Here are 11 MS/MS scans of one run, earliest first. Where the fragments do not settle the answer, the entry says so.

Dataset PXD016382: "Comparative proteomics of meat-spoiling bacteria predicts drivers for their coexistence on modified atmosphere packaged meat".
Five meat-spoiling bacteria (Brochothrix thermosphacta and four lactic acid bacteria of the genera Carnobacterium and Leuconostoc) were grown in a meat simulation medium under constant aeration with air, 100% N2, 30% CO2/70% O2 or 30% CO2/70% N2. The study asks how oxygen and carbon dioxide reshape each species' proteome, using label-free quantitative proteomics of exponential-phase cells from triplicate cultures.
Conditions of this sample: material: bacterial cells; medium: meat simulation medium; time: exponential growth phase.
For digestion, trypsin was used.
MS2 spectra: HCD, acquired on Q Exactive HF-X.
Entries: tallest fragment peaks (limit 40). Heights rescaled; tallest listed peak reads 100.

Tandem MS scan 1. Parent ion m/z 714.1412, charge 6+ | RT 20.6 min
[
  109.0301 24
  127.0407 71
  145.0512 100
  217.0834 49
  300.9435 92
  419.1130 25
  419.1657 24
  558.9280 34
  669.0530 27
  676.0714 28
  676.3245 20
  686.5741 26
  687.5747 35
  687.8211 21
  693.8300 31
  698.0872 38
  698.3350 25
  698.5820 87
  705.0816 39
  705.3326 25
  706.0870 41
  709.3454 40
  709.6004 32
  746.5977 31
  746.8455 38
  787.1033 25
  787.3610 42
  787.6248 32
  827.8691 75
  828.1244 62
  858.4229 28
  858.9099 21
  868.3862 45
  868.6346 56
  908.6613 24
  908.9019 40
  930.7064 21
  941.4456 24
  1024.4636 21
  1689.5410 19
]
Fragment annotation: none
Proposed peptide: no peptide assigned

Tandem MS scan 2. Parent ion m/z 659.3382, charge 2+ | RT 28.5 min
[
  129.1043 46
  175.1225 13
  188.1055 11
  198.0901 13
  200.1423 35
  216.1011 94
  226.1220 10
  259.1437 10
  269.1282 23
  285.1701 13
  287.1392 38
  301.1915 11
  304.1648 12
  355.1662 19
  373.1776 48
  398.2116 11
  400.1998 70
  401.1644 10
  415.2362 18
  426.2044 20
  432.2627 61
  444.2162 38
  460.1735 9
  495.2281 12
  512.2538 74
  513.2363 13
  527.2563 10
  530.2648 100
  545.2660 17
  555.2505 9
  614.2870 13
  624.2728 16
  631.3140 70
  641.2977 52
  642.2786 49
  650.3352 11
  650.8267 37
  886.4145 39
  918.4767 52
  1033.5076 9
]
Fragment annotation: none
Proposed peptide: no confident match

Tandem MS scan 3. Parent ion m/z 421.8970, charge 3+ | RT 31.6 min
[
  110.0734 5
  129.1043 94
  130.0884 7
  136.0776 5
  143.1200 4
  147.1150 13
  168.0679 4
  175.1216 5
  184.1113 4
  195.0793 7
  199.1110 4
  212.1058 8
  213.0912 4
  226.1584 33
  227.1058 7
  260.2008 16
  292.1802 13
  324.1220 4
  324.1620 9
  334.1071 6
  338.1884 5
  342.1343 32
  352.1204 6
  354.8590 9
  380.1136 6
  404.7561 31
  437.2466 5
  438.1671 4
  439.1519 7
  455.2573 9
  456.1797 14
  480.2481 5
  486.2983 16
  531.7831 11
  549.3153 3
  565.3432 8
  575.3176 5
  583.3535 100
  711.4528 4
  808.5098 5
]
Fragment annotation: none
Proposed peptide: unassigned

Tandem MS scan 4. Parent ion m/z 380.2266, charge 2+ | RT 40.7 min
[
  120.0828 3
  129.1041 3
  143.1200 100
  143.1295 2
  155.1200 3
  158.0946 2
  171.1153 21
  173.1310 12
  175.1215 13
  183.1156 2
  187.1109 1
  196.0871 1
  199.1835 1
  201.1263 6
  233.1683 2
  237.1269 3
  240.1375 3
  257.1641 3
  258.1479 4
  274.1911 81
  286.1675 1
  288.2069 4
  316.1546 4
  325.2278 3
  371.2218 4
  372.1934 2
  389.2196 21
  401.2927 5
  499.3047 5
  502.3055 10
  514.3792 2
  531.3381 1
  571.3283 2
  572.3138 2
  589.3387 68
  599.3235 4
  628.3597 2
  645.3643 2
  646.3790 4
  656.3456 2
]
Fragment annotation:
y1 175.12
y2 274.19
y3 389.22
y4 502.31
y5 589.34
b2 171.12
b3 258.15
y1-NH3 158.09
y2-NH3 257.16
y3-NH3 372.19
y5-H2O 571.33
y5-NH3 572.31
y5-H2O 2+ 286.17
b3-H2O 240.14
a2 143.12
prec-H2O 2+ 371.22
internal LS-CO 173.13
internal LS-H2O 183.12
internal LS 201.13
internal SLD 316.15
Proposed peptide: GLSLDVR - 90%
PTMs: none
Elemental formula: C32H58N10O11
Theoretical neutral mass: 758.4287 Da
Stretches of unproven order: G1-L2

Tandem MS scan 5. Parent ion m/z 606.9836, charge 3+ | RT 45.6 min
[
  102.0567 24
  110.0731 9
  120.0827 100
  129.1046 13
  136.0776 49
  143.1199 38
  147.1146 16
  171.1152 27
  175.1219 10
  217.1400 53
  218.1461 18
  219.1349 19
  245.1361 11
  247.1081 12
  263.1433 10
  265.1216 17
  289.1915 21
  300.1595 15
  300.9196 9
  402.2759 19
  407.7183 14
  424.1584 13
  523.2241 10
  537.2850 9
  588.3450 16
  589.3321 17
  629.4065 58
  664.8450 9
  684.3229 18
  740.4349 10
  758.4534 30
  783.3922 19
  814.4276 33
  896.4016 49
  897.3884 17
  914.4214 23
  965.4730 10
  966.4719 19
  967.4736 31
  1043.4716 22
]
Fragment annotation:
y1 147.11
y3 289.19
y4 402.28
y7 629.41
y8 758.45
y13 2+ 664.85
b8 914.42
y1-H2O 129.10
y8-H2O 740.43
b8-H2O 896.40
b8-NH3 897.39
b9-H2O 1043.47
a1 102.06
a2 265.12
internal YV 263.14
immonium H 110.07
immonium F 120.08
immonium Y 136.08
Proposed peptide: EYVVHGNDFEGGILAAK - 90%
PTMs: none
Elemental formula: C82H123N21O26
Theoretical neutral mass: 1817.8948 Da
Protein's organism: Carnobacterium divergens
Stretches of unproven order: E1-V4, H5-D8, G11-I13
Looks chimeric with: GLEMVM[Oxidation]NTFR/2 at m/z 607.30, with b2 171.12, y1 175.12, b3 300.16, y4 537.29, y5 684.32, y6 783.39

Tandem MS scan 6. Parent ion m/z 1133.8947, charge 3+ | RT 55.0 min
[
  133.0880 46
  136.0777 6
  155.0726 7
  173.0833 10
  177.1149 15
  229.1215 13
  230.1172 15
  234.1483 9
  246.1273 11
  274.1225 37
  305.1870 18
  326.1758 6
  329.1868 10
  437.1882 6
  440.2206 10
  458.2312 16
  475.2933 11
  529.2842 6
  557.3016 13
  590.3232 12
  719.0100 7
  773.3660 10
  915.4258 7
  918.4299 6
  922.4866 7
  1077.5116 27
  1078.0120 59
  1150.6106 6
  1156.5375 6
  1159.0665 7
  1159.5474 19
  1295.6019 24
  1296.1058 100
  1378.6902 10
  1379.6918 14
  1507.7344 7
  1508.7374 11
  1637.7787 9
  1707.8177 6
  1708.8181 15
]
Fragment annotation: none
Proposed peptide: unknown

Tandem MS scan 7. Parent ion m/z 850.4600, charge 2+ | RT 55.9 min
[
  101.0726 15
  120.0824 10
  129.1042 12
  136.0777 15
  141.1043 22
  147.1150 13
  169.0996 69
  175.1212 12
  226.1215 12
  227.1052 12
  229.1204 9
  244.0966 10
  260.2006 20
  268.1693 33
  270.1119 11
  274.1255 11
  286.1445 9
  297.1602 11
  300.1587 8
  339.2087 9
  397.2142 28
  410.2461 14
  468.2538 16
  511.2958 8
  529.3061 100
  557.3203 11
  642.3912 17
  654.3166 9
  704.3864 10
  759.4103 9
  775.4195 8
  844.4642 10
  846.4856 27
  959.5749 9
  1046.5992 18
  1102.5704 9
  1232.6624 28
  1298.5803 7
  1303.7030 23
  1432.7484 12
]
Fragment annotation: none
Proposed peptide: unassigned

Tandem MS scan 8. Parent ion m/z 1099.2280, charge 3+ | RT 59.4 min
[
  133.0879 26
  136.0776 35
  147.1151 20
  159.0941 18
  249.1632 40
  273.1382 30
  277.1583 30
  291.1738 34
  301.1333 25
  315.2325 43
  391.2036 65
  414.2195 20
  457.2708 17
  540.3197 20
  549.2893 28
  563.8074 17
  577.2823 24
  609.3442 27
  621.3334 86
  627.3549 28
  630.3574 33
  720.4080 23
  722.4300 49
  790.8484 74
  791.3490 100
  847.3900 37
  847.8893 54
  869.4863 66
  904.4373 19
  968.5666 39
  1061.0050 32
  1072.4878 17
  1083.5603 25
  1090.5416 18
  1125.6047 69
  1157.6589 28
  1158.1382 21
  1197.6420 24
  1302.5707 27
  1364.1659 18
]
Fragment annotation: none
Proposed peptide: no reliable match

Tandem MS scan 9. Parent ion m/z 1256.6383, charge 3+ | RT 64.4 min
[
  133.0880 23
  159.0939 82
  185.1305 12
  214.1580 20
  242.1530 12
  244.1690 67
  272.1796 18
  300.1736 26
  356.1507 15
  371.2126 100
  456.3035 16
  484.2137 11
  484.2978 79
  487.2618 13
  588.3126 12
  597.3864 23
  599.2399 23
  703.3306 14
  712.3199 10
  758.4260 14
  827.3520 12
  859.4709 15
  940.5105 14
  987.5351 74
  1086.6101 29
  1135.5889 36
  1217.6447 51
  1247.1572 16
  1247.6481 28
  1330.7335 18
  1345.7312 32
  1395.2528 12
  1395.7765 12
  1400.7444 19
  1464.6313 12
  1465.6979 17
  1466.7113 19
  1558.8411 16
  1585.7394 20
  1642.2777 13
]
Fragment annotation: none
Proposed peptide: no peptide assigned

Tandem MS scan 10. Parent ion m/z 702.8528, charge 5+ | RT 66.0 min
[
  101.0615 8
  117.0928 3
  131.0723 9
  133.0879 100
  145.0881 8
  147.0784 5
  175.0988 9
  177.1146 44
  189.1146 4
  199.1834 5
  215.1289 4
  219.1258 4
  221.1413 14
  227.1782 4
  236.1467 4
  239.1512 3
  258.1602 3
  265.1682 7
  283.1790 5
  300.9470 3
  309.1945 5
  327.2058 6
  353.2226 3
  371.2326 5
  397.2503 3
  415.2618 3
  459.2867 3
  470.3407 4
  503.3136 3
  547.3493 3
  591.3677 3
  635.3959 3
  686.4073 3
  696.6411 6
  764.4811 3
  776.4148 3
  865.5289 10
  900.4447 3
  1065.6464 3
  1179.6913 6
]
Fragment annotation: none
Proposed peptide: none found

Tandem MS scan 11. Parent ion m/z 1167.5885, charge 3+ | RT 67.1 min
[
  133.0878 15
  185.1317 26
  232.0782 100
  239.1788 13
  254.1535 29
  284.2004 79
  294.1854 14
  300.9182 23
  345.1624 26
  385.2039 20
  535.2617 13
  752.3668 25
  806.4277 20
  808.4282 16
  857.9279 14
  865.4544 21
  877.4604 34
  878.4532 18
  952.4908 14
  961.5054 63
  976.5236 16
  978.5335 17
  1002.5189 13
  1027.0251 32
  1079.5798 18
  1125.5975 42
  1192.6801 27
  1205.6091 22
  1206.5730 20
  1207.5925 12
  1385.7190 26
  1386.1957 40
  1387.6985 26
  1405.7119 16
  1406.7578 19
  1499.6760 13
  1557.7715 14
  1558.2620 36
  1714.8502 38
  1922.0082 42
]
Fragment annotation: none
Proposed peptide: unknown